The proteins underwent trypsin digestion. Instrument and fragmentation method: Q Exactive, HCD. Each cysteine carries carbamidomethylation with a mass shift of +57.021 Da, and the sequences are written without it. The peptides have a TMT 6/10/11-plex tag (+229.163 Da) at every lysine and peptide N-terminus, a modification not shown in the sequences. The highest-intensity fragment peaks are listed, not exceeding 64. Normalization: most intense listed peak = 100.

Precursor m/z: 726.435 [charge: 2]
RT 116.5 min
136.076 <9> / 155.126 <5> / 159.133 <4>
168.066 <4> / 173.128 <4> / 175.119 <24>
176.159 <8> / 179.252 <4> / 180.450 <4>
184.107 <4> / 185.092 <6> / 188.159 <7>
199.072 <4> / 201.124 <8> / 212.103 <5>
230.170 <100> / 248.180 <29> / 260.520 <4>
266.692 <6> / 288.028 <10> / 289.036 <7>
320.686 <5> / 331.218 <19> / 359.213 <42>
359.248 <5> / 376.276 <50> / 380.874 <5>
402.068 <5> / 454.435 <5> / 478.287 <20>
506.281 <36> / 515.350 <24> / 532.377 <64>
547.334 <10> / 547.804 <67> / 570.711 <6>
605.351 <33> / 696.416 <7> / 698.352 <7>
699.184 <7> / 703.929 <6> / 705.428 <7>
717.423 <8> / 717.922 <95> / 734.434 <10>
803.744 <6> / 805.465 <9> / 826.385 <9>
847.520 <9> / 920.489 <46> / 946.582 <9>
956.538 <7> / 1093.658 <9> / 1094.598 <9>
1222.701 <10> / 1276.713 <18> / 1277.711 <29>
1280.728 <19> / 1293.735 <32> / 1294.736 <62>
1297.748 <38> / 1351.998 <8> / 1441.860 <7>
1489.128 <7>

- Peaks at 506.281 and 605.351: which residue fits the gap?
  With a residue mass of 99.068, valine (V) matches the gap of 99.070.

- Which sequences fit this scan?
  EFVISDRK, probability 0.99

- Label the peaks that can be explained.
  376.276: y1 +K
532.377: y2 +R
734.434: y4 +SD
847.520: y5 +I
946.582: y6 +V
1093.658: y7 +F
547.334: y7++
359.213: b1 +E
506.281: b2 +F
605.351: b3 +V
805.465: b5 +IS
920.489: b6 +D
359.248: y1-NH3
515.350: y2-NH3
331.218: a1
478.287: a2
717.423: prec-H2O++
717.922: prec-NH3++
173.128: internal-IS-CO
201.124: internal-IS
230.170: intact tag

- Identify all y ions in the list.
  y1, y2, y4, y5, y6 and y7.

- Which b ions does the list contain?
  b1, b2, b3, b5 and b6.